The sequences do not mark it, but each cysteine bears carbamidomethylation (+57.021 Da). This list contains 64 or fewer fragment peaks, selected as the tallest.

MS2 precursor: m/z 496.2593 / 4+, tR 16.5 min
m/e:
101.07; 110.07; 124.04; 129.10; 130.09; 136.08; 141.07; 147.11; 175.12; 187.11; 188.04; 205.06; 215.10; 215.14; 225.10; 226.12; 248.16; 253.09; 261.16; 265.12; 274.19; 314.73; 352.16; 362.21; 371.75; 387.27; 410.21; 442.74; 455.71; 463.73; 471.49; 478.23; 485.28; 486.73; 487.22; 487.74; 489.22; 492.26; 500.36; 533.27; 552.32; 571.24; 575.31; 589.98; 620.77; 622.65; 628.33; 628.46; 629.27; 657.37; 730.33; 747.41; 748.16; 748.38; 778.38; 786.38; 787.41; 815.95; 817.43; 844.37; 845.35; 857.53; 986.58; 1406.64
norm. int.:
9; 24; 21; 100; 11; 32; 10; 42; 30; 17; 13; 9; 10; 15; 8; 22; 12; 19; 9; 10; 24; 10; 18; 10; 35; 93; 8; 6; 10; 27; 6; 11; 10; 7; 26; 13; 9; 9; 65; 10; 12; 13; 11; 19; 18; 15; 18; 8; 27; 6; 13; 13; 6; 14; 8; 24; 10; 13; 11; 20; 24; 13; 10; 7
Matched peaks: 175.12 = y1, 274.19 = y2, 387.27 = y3, 500.36 = y4, 628.46 = y5, 314.73 = y5++, 371.75 = y6++, 857.53 = y7, 986.58 = y8, 575.31 = y9++, 747.41 = y12++, 589.98 = y14+++, 628.33 = y15+++, 471.49 = y15++++, 215.10 = b2, 352.16 = b3, 489.22 = b4, 620.77 = b10++, 187.11 = a2, 225.10 = internal DH-CO, 253.09 = internal DH, 110.07 = imm. H, 136.08 = imm. Y
Candidates, best first:
#1 VDHHTDKYEN[Deamidated]NKLIVR (90%)
#2 VDHHTDKYENN[Deamidated]KLIVR (5%)
The site of the modification is ambiguous.
Error: +3.2 ppm
Matched intensity: 44%
Cleavages seen: 13 of 15
Protein match: Coagulation factor XIII A chain (F13A1, P00488)
Protein positions: 63-78
Species: Homo sapiens

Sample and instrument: Source organism: Homo sapiens. Proteolysis was carried out with trypsin. The method of fragmentation was HCD.